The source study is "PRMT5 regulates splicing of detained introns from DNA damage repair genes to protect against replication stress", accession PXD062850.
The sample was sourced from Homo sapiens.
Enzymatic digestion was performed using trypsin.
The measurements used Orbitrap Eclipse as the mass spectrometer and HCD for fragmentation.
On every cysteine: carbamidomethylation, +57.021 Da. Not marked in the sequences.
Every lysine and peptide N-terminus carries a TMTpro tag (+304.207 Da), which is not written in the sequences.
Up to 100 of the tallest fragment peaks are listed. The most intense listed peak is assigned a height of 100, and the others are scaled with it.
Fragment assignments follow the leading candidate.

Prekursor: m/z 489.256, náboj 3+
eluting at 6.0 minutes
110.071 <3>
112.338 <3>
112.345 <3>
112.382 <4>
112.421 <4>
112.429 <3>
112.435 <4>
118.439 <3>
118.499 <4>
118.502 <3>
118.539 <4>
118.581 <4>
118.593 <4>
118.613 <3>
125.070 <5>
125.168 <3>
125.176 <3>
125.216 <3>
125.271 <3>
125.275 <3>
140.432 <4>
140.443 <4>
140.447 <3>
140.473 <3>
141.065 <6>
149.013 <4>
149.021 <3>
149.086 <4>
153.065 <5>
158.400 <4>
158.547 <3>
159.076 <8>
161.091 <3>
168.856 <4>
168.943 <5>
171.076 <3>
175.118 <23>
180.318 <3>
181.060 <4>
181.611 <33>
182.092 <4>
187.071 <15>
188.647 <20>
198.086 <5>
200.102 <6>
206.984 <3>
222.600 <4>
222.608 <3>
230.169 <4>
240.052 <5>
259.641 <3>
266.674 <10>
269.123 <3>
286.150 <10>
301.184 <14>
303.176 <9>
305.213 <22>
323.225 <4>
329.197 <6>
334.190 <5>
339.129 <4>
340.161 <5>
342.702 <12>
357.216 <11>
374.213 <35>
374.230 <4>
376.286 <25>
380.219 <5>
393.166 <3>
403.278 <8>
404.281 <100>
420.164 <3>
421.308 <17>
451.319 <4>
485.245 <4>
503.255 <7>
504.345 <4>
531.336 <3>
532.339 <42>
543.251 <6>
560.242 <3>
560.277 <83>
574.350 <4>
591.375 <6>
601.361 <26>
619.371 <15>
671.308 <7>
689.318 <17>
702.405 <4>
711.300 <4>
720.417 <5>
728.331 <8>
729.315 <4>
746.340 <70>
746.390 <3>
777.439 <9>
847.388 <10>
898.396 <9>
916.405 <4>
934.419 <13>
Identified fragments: 175.118: y1 +R | 303.176: y2 +Q | 374.213: y3 +A | 503.255: y4 +E | 560.277: y5 +G | 689.318: y6 +E | 746.340: y7 +G | 847.388: y8 +T | 934.419: y9 +S | 404.281: b1 +V | 532.339: b2 +Q | 619.371: b3 +S | 720.417: b4 +T | 777.439: b5 +G | 286.150: y2-17 | 485.245: y4-18 | 543.251: y5-17 | 671.308: y6-18 | 728.331: y7-18 | 729.315: y7-17 | 916.405: y9-18 | 601.361: b3-18 | 702.405: b4-18 | 376.286: a1 | 504.345: a2 | 591.375: a3 | 141.065: int TG-18 | 159.076: int TG | 187.071: int GE | 200.102: int AQ | 305.213: intact tag
Top candidate: VQSTGEGEAQR - 0.99
Formula: C53[13C]7H101N17[15N]2O23
Theoretical neutral mass: 1464.7493 Da
Bonds covered: 10 of 10
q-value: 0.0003
Protein match: Protein FAM91A1 (FAM91A1, Q658Y4)
Protein positions: 427-437
Order not shown by the fragments: none